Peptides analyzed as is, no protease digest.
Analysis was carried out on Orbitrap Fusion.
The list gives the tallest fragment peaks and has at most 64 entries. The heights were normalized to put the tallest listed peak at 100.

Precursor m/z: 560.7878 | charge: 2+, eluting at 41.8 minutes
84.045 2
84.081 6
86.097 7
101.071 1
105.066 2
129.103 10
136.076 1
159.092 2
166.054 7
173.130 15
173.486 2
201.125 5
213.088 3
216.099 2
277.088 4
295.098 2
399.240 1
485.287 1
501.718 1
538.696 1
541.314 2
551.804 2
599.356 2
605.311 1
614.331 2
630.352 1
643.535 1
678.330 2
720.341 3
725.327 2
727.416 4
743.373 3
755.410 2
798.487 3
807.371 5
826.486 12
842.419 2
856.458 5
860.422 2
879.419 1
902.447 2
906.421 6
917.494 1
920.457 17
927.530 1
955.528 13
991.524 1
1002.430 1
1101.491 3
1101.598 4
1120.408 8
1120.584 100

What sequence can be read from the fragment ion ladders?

Precursor m/z 560.7878, charge 2+, neutral mass 1119.561 Da.

We read the y series from the C-terminus, starting from water plus a proton (19.018):
y1 166.054: +147.036 = M(+15.99)
y2 295.098: +129.044 = E
y 678.330: +383.232 = unidentified residues
y 807.371: +129.041 = E
y 920.457: +113.086 = L/I
What remains between the final y ion and the whole peptide (MH+)? 200.11 = a gap that may be L/I + S, or T + V (this step gives no order)

We read the b series from the N-terminus, starting from a proton (1.007):
b2 201.125: +200.118 = a gap that may be L/I + S, or T + V (this step gives no order)
b 599.356: +398.231 = unidentified residues
b 727.416: +128.060 = Q
b 826.486: +99.070 = V
b 955.528: +129.042 = E
From the final b ion to the whole peptide (MH+ minus water): 147.03 = M(+15.99)

The complement of y 678.330 lies 156.11 from b 599.356: R

Combined: [200.118]LERQVEM(+15.99). These steps give only the mass of each gap. Each L may be isoleucine.

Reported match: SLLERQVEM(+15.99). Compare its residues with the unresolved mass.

200.118 Da is SL, whose residues add up to 200.116.
Peptide mass: 1119.559 Da (calculated).

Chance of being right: 99%
Peaks accounted for:
920.457 y7
173.130 a2
955.528 b8
826.486 b7
86.097 L/I immonium
166.054 y1
807.371 y6
856.458 y7-64
201.125 b2
727.416 b6
277.088 y2-18
743.373 y6-64
798.487 a7
295.098 y2
902.447 y7-18
599.356 b5
614.331 y5-64
84.045 E-18 immonium
678.330 y5
399.240 internal-LER
927.530 a8
101.071 Q immonium